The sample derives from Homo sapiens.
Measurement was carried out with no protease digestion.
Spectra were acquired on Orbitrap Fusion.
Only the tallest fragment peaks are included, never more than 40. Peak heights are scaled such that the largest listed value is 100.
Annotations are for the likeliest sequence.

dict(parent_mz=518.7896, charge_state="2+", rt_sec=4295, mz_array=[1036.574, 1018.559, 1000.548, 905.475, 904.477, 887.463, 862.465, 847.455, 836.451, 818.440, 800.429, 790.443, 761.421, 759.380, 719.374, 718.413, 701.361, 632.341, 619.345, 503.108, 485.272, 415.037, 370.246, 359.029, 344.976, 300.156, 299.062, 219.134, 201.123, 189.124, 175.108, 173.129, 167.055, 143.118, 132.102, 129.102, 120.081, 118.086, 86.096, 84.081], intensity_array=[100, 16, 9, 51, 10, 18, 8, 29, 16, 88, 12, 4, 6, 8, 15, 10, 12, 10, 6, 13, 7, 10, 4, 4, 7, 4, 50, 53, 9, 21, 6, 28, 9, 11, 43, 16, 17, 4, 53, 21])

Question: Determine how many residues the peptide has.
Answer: Residues: 9.

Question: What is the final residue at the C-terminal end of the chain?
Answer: Leucine or isoleucine (L/I)

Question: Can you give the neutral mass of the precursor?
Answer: With 1.00728 as the proton mass, (m/z − 1.00728) × 2 = 1035.565 Da.

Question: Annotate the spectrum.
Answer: 132.102: y1 +I, 219.134: y2 +S, 370.246: b3 +KQL, 485.272: b4 +D, 632.341: b5 +F, 719.374: b6 +S, 818.440: b7 +V, 905.475: b8 +S, 201.123: y2-H2O, 701.361: b6-H2O, 800.429: b7-H2O, 887.463: b8-H2O, 790.443: a7, 1036.574: precursor, 84.081: immonium K-NH3, 86.096: immonium L/I, 120.081: immonium F

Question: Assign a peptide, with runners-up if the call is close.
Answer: KQLDFSVSI, very strong, 99%

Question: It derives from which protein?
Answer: Pericentriolar material 1 protein (PCM1, Q15154), residues 1008 to 1016.